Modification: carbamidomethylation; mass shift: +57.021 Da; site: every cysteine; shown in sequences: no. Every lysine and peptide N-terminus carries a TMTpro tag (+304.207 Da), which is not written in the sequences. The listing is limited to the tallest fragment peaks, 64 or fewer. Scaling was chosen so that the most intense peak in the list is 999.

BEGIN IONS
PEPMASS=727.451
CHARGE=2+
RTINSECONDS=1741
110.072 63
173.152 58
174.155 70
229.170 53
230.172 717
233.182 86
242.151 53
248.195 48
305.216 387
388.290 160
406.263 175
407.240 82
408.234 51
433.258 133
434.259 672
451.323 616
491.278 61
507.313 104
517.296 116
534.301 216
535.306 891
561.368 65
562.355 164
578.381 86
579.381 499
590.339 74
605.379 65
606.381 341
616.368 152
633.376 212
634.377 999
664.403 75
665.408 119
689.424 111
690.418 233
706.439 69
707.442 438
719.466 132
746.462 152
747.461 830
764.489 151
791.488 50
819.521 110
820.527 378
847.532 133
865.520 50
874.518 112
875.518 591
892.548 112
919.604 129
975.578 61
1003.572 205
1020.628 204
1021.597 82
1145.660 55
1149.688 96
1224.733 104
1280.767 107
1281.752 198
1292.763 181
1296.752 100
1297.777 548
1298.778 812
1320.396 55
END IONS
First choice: ETVLQQK
Match confidence: 99%
Competing matches: nothing close
Modified residues: only the fixed ones
Calculated mass: 1452.8797 Da
Intensity explained: 58%
Protein: Neuronal pentraxin-1 (Nptx1, Q62443)
Protein positions: 63-69
Protein's organism: Mus musculus
Identified fragments: 634.377 b(3); 535.306 b(2); 747.461 b(4); 434.259 b(1); 451.323 y(1); 875.518 b(5); 579.381 y(2); 707.442 y(3); 305.216 cleaved tag; 820.527 y(4); 606.381 a(3); 690.418 y(3)-NH3; 1003.572 b(6); 406.263 a(1); 562.355 y(2)-NH3; 616.368 b(3)-H2O; 719.466 a(4); 919.604 y(5); 517.296 b(2)-H2O; 507.313 a(2); 561.368 y(2)-H2O; 975.578 a(6); 242.151 int(LQ)

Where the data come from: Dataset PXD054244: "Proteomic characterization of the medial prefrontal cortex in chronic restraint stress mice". Sample species: Mus musculus. Sample conditions: material: medial prefrontal cortex. Peptides were produced with trypsin as the protease. The instrument in this experiment was Orbitrap Fusion Lumos.